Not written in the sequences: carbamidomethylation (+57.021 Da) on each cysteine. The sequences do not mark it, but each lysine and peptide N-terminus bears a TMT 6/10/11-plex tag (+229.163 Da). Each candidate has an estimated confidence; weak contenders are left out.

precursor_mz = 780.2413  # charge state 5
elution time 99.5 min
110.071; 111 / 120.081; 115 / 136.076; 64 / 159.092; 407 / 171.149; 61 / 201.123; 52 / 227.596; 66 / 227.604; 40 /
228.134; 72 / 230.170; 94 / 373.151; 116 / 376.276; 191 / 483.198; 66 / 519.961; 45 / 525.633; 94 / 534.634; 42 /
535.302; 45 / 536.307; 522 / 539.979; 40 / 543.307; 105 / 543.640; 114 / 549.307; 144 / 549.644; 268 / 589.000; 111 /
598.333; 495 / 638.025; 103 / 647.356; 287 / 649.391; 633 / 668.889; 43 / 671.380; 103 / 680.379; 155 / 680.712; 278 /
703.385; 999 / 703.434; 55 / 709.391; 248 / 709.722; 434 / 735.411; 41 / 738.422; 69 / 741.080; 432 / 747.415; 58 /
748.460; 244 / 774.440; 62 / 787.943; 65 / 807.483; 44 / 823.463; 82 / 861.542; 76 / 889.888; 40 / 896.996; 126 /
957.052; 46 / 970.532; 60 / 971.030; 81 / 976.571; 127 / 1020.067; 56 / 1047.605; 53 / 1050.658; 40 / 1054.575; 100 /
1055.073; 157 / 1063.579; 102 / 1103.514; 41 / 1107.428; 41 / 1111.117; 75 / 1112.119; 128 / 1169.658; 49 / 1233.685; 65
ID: KIVEFTCHTAFFVSIVVVQWADLVICK
How sure: 0.99
PTMs: only the fixed ones; Chemical formula: C175[13C]12H293N38[15N]3O44S2; Calculated mass: 3896.1705 Da; Intensity explained: 67%; Cleavages seen: 16 of 26; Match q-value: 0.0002; From protein: Sodium/potassium-transporting ATPase subunit alpha-1 (Atp1a1, Q8VDN2); Measured neutral mass: 3896.170 Da
Marked peaks: 110.071 H immonium; 120.081 F immonium; 159.092 W immonium; 201.123 int. SI; 228.134 int. VQ; 230.170 whole tag; 373.151 int. WAD; 376.276 y1; 525.633 b9^3; 536.307 y2; 549.307 b10^3; 549.644 b10^3 iso1; 598.333 b11^3; 647.356 b12^3; 649.391 y3; 668.889 b7^2; 680.379 b13^3; 680.712 b13^3 iso1; 709.391 b14^3; 709.722 b14^3 iso1; 748.460 y4; 787.943 b9^2; 823.463 b10^2; 861.542 y5; 896.996 b11^2; 970.532 b12^2; 971.030 b12^2 iso1; 976.571 y6; 1020.067 b13^2; 1047.605 y7; 1054.575 b14-18^2; 1055.073 b14-17^2; 1063.579 b14^2; 1111.117 b15-18^2; 1169.658 b16^2; 1233.685 y8

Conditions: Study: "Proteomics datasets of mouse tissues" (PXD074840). Sample origin: Mus musculus. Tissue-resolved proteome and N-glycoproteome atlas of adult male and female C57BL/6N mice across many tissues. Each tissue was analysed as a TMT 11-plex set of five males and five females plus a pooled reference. The sample: strain: C57BL/6N; sex: male and female mixed in TMT set. enzyme=trypsin. These are HCD spectra acquired on Orbitrap Exploris 240.